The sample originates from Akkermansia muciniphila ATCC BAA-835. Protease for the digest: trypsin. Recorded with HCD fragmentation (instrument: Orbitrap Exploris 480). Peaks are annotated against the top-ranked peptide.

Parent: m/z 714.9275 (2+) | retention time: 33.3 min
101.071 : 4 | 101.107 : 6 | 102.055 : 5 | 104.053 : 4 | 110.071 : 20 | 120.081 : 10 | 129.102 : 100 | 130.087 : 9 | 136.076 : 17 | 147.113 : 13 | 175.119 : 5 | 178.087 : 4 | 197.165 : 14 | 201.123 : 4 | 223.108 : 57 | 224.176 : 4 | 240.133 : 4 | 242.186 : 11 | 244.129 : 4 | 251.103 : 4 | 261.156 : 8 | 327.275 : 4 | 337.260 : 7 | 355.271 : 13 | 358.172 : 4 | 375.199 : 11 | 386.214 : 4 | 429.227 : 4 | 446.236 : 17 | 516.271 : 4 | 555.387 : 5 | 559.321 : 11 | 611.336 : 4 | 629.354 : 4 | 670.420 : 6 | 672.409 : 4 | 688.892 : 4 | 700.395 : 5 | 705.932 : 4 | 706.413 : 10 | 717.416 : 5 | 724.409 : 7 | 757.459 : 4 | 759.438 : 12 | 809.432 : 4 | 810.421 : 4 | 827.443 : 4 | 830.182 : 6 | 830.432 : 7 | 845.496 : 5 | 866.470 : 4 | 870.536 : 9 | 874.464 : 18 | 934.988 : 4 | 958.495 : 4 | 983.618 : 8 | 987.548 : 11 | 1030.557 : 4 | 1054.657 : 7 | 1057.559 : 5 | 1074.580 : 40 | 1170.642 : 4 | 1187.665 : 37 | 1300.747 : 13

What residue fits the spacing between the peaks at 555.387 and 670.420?
Between the peaks lies a gap of 115.033, matching aspartate (D), for which the residue mass is 115.027.

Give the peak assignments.
129.10 (y1-18), 1074.58 (y10), 1187.67 (y11), 874.46 (y8), 446.24 (y4), 355.27 (b3), 147.11 (y1), 1300.75 (y12), 759.44 (y7), 375.20 (y3), 559.32 (y5), 987.55 (y9), 242.19 (b2), 706.41 (precursor-17^2), 870.54 (b8), 130.09 (y1-17), 983.62 (b9), 261.16 (y2), 1054.66 (b10), 337.26 (b3-18), 670.42 (b6), 101.11 (a1), 555.39 (b5), 1057.56 (y10-17), 224.18 (b2-18), 327.28 (a3), 244.13 (y2-17), 672.41 (y6), 429.23 (y8-17^2), 201.12 (int IS), 1170.64 (y11-17), 358.17 (y3-17)

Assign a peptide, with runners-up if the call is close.
KLISLDSLLANNK
P(correct): 0.99

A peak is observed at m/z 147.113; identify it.
mz=147.113; ion=y1; description=the last residue (K), charge 1+

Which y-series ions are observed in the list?
y1, y2, y3, y4, y5, y6, y7, y8, y9, y10, y11 and y12.

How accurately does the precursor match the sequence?
A theoretical m/z of 714.9247 puts the error at +4.0 ppm.